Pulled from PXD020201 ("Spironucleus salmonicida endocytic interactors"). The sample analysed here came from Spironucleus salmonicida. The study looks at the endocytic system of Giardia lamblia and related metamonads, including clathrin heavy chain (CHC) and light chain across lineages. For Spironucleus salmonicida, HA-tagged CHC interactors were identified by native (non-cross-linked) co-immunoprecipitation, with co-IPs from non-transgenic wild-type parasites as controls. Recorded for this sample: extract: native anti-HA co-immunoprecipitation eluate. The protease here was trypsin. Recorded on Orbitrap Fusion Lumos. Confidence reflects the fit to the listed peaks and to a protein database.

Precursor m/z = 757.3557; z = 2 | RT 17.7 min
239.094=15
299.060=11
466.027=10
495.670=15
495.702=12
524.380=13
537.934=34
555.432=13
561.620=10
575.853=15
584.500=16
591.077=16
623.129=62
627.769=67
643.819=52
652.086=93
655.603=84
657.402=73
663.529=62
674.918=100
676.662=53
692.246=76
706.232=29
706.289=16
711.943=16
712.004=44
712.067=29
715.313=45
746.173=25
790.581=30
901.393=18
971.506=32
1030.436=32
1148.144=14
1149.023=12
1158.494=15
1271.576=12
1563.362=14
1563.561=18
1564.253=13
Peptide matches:
1. EILQENAGSEHMR (0.90)
Modified residues: none; Monoisotopic mass: 1512.6991 Da; Error: -1.5 ppm; Backbone bonds with an ion: 4 of 12; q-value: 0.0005; Source protein: Uncharacterized protein (SS50377_17546, V6LE53); Position in protein: 287-299; Organism: Spironucleus salmonicida; Precursor neutral mass: 1512.697 Da; Stretches of unproven order: E1-I2, N6-R13
Fragment assignments: 901.39 is y8 | 1030.44 is y9 | 1158.49 is y10 | 1271.58 is y11 | 627.77 is y11-NH3^2